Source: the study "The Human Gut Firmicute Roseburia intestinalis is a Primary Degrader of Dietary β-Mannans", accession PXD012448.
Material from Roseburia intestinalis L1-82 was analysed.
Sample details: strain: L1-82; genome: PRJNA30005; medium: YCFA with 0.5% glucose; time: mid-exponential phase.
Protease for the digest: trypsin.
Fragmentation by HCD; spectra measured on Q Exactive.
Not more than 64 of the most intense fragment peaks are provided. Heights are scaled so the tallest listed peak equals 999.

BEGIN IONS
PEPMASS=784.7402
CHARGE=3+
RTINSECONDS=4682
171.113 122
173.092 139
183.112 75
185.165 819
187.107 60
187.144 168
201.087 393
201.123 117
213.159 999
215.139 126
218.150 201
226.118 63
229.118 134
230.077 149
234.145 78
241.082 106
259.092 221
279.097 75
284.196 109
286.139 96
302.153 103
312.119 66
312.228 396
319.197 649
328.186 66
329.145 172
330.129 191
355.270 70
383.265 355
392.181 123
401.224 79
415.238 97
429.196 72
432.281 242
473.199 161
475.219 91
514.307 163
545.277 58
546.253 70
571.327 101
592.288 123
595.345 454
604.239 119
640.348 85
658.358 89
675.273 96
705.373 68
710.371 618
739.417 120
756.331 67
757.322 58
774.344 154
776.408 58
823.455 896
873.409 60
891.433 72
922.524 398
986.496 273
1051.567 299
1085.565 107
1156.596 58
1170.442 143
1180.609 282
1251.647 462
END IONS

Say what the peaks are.
171.113 [int(VA)]; 173.092 [int(TA)]; 185.165 [a2+]; 187.107 [int(SV)]; 187.144 [int(LT-CO)]; 201.087 [int(AE)]; 201.123 [y2-NH3+]; 213.159 [b2+]; 215.139 [int(LT)]; 218.150 [y2+]; 229.118 [int(EV)]; 230.077 [int(ND)]; 241.082 [int(EE-H2O)]; 259.092 [int(EE)]; 279.097 [int(DY)]; 284.196 [int(IVA)]; 286.139 [int(DVA)]; 312.119 [int(AEE-H2O)]; 312.228 [b3+]; 319.197 [y3+]; 328.186 [int(VID)]; 329.145 [int(VND)]; 330.129 [int(AEE)]; 355.270 [a4+]; 383.265 [b4+]; 392.181 [int(IDY)]; 429.196 [int(VAEE)]; 432.281 [y4+]; 595.345 [y5+]; 710.371 [y6+]; 823.455 [y7+]; 922.524 [y8+]; 1051.567 [y9+]; 1180.609 [y10+]; 1251.647 [y11+]

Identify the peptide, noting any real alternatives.
VIVAM(+15.99)GSVNDVAEEVIDYLTAK
Confidence: 0.99